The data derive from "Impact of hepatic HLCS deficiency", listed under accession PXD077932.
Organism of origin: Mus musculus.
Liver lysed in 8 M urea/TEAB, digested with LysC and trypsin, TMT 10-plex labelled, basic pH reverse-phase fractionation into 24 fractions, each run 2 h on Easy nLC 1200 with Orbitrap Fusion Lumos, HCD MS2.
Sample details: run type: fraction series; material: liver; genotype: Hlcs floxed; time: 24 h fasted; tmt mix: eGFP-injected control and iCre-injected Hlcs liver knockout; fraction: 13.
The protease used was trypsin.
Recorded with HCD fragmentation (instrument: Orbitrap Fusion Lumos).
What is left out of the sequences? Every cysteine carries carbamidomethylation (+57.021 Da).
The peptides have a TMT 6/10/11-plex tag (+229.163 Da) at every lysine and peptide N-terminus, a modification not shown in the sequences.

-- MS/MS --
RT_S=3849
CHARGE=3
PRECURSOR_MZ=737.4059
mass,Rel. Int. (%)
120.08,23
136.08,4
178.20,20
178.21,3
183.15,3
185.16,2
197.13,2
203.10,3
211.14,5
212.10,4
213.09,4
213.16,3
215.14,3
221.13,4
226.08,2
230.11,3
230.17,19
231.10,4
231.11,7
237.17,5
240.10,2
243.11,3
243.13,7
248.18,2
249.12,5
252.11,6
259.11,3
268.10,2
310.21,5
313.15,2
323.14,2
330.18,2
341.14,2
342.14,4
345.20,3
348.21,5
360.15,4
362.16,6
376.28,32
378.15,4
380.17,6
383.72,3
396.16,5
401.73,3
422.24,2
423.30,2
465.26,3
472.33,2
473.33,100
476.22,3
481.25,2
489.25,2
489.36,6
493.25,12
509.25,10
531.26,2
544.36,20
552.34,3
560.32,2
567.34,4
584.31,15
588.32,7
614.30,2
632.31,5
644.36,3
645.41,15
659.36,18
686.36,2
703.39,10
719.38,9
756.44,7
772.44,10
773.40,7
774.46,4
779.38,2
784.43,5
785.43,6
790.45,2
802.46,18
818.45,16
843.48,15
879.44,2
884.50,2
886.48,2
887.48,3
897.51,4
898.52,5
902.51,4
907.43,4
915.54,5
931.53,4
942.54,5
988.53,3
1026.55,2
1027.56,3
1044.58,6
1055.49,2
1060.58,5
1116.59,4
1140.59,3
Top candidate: GDSVALAVQNELSIPQSPR (prob. 0.90)
Mods: only the fixed ones; Calculated mass: 2209.1906 Da; Bond coverage: 11 of 18; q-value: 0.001; From protein: Serine/threonine-protein kinase 16 (Stk16, O88697); Location: 242-260; Taxon: Mus musculus; Precursor neutral mass: 2209.196 Da; Order not fixed by the main ion series: G1-S3, S13-I14, P15-R19
Labelled peaks:
| m/z | ion |
|---|---|
| 230.17 | cleaved tag |
| 659.36 | b5 |
| 584.31 | y5 |
| 843.48 | b7 |
| 772.44 | b6 |
| 588.32 | b4 |
| 942.54 | b8 |
| 898.52 | y8 13C |
| 784.43 | y7 |
| 897.51 | y8 |
| 1140.59 | y10 |
| 1026.55 | y9 |
| 489.25 | b3 |
| 560.32 | a4 |
Further peaks fit a co-eluting peptide: DGETFQLM[+15.9949]GLYGREPDLSSDIK, 4+, precursor 737.13. Ions: y1 376.28, y2 489.36, b3 531.26, b4 632.31, b5 779.38, b6 907.43